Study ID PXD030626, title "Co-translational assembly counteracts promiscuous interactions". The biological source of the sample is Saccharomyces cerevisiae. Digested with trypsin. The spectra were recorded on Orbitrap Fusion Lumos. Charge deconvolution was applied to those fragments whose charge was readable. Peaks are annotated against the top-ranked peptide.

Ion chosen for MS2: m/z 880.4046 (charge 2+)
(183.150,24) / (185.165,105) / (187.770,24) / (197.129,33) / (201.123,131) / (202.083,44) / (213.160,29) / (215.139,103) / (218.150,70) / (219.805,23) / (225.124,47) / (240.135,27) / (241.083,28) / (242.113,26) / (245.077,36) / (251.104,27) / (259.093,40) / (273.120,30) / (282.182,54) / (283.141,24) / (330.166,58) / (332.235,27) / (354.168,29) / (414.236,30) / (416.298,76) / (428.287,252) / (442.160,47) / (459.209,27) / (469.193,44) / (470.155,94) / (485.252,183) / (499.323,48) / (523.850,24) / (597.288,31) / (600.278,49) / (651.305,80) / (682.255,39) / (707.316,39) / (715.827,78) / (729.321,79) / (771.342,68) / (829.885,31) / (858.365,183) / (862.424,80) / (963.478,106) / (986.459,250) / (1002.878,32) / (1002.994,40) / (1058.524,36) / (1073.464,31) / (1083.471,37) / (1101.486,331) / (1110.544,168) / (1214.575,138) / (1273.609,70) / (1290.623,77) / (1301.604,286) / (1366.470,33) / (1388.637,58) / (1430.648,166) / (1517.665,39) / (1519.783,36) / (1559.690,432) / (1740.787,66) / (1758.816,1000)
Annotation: 485.252 (y3), 600.278 (y4), 729.321 (y5), 858.365 (y6), 986.459 (y7), 1101.486 (y8), 1214.575 (y9), 1301.604 (y10), 651.305 (y10²⁺), 1430.648 (y11), 715.827 (y11²⁺), 1559.690 (y12), 829.885 (y13²⁺), 201.123 (b2), 330.166 (b3), 459.209 (b4), 1083.471 (y8-H2O), 707.316 (y11-NH3²⁺), 771.342 (y12-H2O²⁺), 241.083 (int. EE-H2O), 245.077 (int. ED), 259.093 (int. EE)
Peptide: TVEESLDKEEDYFR - 0.99
PTMs: none
Formula: C76H114N18O30
Intensity explained: 45%
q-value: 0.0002
Protein match: Dynamin-related protein DNM1 (DNM1, P54861)
Taxon: Saccharomyces cerevisiae
Precursor neutral mass: 1758.795 Da
Stretches of unproven order: Y12-R14